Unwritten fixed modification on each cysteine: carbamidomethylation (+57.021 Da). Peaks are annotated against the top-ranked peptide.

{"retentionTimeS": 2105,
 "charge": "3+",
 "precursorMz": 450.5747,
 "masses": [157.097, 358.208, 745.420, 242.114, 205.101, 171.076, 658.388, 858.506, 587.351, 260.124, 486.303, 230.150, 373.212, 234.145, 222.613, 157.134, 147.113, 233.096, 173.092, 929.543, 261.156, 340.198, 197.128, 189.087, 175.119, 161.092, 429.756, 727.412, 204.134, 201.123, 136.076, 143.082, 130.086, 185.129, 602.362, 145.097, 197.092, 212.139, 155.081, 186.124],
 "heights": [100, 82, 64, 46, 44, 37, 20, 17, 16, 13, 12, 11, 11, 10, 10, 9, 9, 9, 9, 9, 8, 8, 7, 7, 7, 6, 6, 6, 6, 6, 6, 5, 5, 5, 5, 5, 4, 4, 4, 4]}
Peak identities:
147.11,y1
204.13,y2
261.16,y3
358.21,y4
486.30,y5
587.35,y6
658.39,y7
745.42,y8
373.21,y8++
858.51,y9
429.76,y9++
929.54,y10
233.10,b2
130.09,y1-NH3
186.12,y2-H2O
340.20,y4-H2O
727.41,y8-H2O
205.10,a2
145.10,internal-TA-CO
155.08,internal-PG
157.13,internal-AL-CO
161.09,internal-ST-CO
171.08,internal-ST-H2O
173.09,internal-TA
185.13,internal-AL
189.09,internal-ST
201.12,internal-LS
212.14,internal-TK-H2O
230.15,internal-TK
242.11,internal-STA-H2O
260.12,internal-STA
Rank 1: TMSTALSATKPGGK
Confidence: 99%
Modified residues: none | Chemical formula: C56H100N16O20S | Theoretical neutral mass: 1348.7021 Da | Share of listed intensity explained: 76% | Bond coverage: 11 of 13 | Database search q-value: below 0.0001 | Residues the ladder does not order: T1-M2, S3-T4

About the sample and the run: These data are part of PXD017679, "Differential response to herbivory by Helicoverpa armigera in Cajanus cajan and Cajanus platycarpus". Taxon: Cajanus cajan. Sample details: material: leaf. The enzyme used for digestion was trypsin. The instrument used was Q Exactive HF.